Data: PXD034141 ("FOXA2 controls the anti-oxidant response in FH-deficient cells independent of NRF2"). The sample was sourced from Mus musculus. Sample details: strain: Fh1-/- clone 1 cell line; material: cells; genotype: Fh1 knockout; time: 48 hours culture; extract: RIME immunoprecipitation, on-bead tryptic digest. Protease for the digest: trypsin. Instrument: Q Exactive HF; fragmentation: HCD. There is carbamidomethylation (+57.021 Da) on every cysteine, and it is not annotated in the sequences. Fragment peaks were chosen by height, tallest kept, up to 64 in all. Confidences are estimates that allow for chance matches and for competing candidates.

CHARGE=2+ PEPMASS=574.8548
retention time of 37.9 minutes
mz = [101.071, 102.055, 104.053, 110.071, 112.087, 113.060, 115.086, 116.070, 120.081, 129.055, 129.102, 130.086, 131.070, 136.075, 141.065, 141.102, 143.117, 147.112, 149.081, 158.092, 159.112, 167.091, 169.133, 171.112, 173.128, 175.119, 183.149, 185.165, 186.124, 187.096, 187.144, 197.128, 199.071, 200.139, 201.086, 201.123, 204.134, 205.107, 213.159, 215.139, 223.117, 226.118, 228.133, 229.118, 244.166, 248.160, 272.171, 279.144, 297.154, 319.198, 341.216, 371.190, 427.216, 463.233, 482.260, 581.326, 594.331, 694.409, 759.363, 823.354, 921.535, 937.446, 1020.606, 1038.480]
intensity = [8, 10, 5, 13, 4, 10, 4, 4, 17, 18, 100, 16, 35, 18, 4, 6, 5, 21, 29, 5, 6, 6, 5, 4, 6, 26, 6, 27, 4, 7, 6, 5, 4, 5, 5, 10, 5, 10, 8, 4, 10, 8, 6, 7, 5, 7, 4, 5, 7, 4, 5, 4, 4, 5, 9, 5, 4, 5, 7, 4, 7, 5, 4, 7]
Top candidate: KVNIIVYATK, 0.99
Mods: none
Error: -1.3 ppm
Cleavages seen: 8 of 9
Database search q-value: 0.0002
Protein match: Proliferation marker protein Ki-67 (Mki67, E9PVX6)
Species: Mus musculus
Assigned peaks:
147.112  y(1)+
248.160  y(2)+
319.198  y(3)+
482.260  y(4)+
581.326  y(5)+
694.409  y(6)+
921.535  y(8)+
1020.606  y(9)+
129.102  y(1)-H2O+
130.086  y(1)-NH3+
136.075  imm Y